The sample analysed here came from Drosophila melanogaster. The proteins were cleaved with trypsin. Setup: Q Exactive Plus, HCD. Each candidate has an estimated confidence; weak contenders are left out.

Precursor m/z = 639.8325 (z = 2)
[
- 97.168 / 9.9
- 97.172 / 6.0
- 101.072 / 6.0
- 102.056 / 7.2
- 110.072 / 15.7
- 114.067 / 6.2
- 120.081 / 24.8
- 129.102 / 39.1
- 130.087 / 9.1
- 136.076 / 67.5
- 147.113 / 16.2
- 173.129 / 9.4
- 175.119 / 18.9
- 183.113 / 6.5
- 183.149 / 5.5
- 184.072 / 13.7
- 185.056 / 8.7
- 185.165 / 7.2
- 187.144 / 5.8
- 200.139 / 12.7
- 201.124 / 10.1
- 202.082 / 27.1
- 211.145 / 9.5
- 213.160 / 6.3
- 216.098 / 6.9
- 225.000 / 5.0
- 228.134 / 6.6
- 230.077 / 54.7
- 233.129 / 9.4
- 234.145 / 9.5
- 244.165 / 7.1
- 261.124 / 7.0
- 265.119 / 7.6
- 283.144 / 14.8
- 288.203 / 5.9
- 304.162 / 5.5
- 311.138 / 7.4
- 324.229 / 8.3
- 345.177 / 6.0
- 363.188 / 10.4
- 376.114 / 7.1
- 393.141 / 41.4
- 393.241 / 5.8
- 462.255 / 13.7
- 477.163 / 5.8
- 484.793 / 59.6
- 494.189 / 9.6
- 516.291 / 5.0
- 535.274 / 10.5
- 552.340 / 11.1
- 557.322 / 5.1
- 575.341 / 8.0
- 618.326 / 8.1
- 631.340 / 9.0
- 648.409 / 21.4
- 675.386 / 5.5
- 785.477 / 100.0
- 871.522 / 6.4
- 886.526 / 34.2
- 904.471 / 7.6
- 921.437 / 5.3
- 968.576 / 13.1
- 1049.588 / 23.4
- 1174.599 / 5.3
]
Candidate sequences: {"NDYTPLLVESK": "almost certain, 99%"}
PTMs: none
Molecular formula: C57H91N13O20
Error: +0.1 ppm
Intensity explained: 59%
Bond coverage: 8 of 10
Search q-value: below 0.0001
From protein: Intermembrane lipid transfer protein Vps13 (Vps13, A1Z713)
Taxon: Drosophila melanogaster
Fragment annotation:
immonium E 102.056
y1-H2O 129.102
y1-NH3 130.087
immonium Y 136.076
y1 147.113
int PL-CO 183.149
int LV-CO 185.165
a2 202.082
int PL 211.145
int LV 213.160
b2 230.077
y2 234.145
int YT 265.119
int PLL 324.229
y3-H2O 345.177
y3 363.188
b3-NH3 376.114
b3 393.141
y7²⁺ 393.241
y4 462.255
b4-NH3 477.163
b4 494.189
y9-H2O²⁺ 516.291
int PLLVE 552.340
y5 575.341
y7 785.477
y8 886.526
y9 1049.588